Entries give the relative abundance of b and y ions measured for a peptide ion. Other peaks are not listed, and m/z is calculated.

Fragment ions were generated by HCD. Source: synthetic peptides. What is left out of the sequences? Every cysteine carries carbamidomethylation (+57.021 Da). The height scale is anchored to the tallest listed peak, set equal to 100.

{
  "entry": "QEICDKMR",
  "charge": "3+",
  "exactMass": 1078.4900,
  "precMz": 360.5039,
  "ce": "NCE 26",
  "masses": [175.1190, 217.6308, 275.1443, 306.1594, 355.1596, 411.7017, 434.2544, 453.1964, 476.2230, 549.2814, 709.3120, 822.3961],
  "heights": [19, 4, 9, 33, 100, 31, 23, 1, 3, 28, 35, 1],
  "label": ["y1", "y3 2+", "y4 2+", "y2", "y5 2+", "y6 2+", "y3", "b7 2+", "y7 2+", "y4", "y5", "y6"]
}

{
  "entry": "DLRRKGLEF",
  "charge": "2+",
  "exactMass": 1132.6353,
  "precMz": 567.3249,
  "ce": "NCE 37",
  "masses": [166.0863, 335.2114, 420.2641, 453.2694, 484.7854, 509.8115, 541.3205, 593.3293, 749.4304],
  "heights": [13, 3, 3, 2, 16, 100, 4, 3, 3],
  "label": ["y1", "b5 2+", "b7 2+", "y7 2+", "b8 2+", "y8 2+", "b4", "y5", "y6"]
}

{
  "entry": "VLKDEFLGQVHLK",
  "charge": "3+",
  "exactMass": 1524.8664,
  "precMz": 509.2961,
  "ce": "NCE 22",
  "masses": [147.1128, 199.1315, 213.1598, 248.6657, 260.1969, 312.6950, 341.2057, 341.2547, 366.7000, 397.2558, 397.7478, 423.2420, 451.7527, 456.2816, 471.2820, 496.3242, 515.7820, 535.8033, 565.3162, 585.3243, 593.3168, 624.3828, 633.8457, 657.3643, 681.4042, 690.3877, 713.9062, 732.3926, 794.4883, 845.4767, 902.4982, 941.5567, 1030.5568],
  "heights": [8, 1, 19, 2, 8, 3, 28, 1, 10, 9, 21, 14, 3, 2, 6, 16, 7, 2, 1, 7, 11, 15, 14, 97, 100, 12, 32, 55, 10, 9, 4, 1, 2],
  "label": ["y1", "y3 2+", "b2", "y4 2+", "y2", "y5 2+", "y6 2+", "b3", "b6 2+", "y3", "y7 2+", "b7 2+", "b8 2+", "b4", "y8 2+", "y4", "b9 2+", "y9 2+", "b10 2+", "b5", "y10 2+", "y5", "b11 2+", "y11 2+", "y6", "b12 2+", "y12 2+", "b6", "y7", "b7", "b8", "y8", "b9"]
}

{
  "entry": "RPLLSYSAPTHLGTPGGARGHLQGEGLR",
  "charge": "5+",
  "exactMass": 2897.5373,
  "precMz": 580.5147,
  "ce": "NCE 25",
  "masses": [175.1190, 254.1611, 284.1843, 330.1772, 345.2245, 367.2452, 386.7192, 409.2320, 444.7505, 468.9200, 474.2671, 480.3293, 493.2769, 502.6026, 521.6097, 531.2885, 531.2912, 543.8007, 559.3044, 567.3613, 569.3055, 604.9907, 612.3302, 625.8392, 638.6733, 654.3500, 659.3471, 668.8723, 671.0242, 694.7032, 697.3830, 702.8763, 709.7117, 723.7139, 730.4246, 747.4064, 747.9068, 778.0684, 781.9109, 807.0790, 817.4567, 838.4530, 888.4938, 1086.5942, 1184.6353],
  "heights": [8, 1, 2, 7, 14, 10, 18, 11, 3, 60, 7, 18, 4, 7, 23, 85, 85, 6, 25, 40, 8, 43, 27, 3, 23, 16, 29, 20, 100, 30, 7, 43, 82, 50, 19, 28, 15, 9, 37, 16, 18, 18, 56, 15, 3],
  "label": ["y1", "b2", "b5 2+", "y6 2+", "y3", "b3", "y7 2+", "b7 2+", "b8 2+", "y14 3+", "y4", "b4", "b9 2+", "y15 3+", "y16 3+", "y5", "b15 3+", "b10 2+", "y17 3+", "b5", "b17 3+", "y18 3+", "b11 2+", "y12 2+", "y19 3+", "y13 2+", "y6", "b12 2+", "y20 3+", "y21 3+", "b13 2+", "y14 2+", "b21 3+", "y22 3+", "b6", "b22 3+", "b14 2+", "y23 3+", "y16 2+", "y24 3+", "b7", "y17 2+", "b8", "b10", "b23 2+"]
}

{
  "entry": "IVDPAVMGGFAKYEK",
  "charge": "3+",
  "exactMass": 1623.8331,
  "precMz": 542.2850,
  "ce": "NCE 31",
  "masses": [147.1128, 213.1598, 276.1554, 328.1867, 425.2395, 439.2187, 450.2347, 496.2766, 515.7549, 565.2892, 567.3137, 595.3450, 600.8077, 638.3508, 649.3341, 706.8476, 756.3818, 785.4192, 842.4407, 899.4622, 1030.5027, 1129.5710, 1200.6082],
  "heights": [30, 40, 7, 18, 3, 9, 4, 5, 12, 12, 11, 3, 12, 5, 100, 58, 18, 6, 9, 39, 50, 14, 7],
  "label": ["y1", "b2", "y2", "b3", "b4", "y3", "y8 2+", "b5", "y9 2+", "y10 2+", "y4", "b6", "y11 2+", "y5", "y12 2+", "y13 2+", "y14 2+", "y6", "y7", "y8", "y9", "y10", "y11"]
}

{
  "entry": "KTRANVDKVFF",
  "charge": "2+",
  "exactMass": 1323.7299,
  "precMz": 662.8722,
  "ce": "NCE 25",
  "masses": [166.0863, 313.1547, 457.2643, 506.7986, 580.3328, 913.5214, 1012.5898, 1159.6582],
  "heights": [88, 79, 19, 16, 19, 38, 100, 18],
  "label": ["y1", "y2", "b8 2+", "b9 2+", "b10 2+", "b8", "b9", "b10"]
}

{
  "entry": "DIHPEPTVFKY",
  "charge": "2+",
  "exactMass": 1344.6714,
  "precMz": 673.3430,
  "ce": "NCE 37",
  "masses": [182.0812, 229.1183, 296.6399, 310.1761, 345.1663, 366.1772, 395.6901, 457.2445, 463.2299, 490.7580, 556.3130, 559.2875, 592.2725, 657.3607, 689.3253, 754.4134, 790.3730, 883.4560, 889.4414, 980.5088, 1036.5098, 1117.5676],
  "heights": [4, 1, 1, 38, 1, 100, 1, 8, 2, 1, 2, 2, 29, 1, 1, 12, 14, 1, 13, 9, 6, 1],
  "label": ["y1", "b2", "b5 2+", "y2", "b6 2+", "b3", "b7 2+", "y3", "b4", "y8 2+", "y4", "y9 2+", "b5", "y5", "b6", "y6", "b7", "y7", "b8", "y8", "b9", "y9"]
}